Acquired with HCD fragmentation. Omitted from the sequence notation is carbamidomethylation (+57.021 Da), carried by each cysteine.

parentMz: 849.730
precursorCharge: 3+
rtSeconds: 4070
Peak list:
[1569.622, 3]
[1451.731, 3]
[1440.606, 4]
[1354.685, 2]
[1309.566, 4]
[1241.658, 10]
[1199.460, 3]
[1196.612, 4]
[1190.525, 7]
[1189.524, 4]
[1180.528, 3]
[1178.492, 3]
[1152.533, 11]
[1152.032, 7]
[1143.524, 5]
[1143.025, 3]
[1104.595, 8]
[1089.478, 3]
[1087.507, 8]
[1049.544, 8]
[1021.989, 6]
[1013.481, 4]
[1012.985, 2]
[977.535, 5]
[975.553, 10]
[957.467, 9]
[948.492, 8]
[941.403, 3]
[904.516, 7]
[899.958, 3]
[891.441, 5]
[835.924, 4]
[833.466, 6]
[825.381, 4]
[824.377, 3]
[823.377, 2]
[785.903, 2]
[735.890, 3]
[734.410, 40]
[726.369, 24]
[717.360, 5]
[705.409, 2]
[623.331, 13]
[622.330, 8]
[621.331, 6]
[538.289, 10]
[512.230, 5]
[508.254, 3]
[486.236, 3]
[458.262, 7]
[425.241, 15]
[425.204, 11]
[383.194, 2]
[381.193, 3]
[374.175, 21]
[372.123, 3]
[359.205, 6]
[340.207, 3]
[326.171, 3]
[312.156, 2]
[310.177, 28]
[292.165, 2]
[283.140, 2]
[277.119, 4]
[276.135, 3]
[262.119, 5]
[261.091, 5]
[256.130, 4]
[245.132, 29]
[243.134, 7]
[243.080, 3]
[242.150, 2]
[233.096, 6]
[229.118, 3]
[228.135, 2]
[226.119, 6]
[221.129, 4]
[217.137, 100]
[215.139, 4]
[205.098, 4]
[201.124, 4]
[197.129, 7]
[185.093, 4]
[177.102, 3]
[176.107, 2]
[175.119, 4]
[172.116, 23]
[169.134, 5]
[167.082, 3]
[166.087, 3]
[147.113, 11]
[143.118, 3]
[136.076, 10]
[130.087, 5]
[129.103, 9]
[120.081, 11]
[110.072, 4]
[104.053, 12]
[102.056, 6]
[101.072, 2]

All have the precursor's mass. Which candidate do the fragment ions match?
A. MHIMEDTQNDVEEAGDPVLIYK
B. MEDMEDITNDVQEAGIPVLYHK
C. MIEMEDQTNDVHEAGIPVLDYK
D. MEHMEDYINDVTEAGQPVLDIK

The answer is C, MIEMEDQTNDVHEAGIPVLDYK. Tally of matched b and y ions: 5 for A, 2 for B, 18 for C and 2 for D.

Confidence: almost certain
Peak assignments: a2 (217.137), y6 (734.410), b2 (245.132), y2 (310.177), b3 (374.175), internal PVLD (425.241), imm. M (104.053), y1 (147.113), y20++ isotope (1152.533), y3 (425.204), y4 (538.289), y11 (1241.658), imm. Y (136.076), y9 (975.553), y1-H2O (129.103), y17++ (957.467), y10 (1104.595), y19++ (1087.507), internal PV (197.129), internal IE (243.134), y8 (904.516), y20++ (1152.032), y11++ (621.331), y18++ (1021.989), imm. E (102.056), internal EM-CO (233.096), y16-NH3++ (891.441), y20-NH3++ (1143.524), internal PV-CO (169.134), y1-NH3 (130.087), internal EM (261.091), y15++ (835.924), internal LD-CO (201.124), y18-NH3++ (1013.481), internal IE-CO (215.139), imm. H (110.072), internal LD (229.118), internal EM-H2O (243.080), y20-H2O++ (1143.025), y16++ (899.958), internal AGI (242.150), y18-H2O++ (1012.985), y2-H2O (292.165), imm. Q (101.072)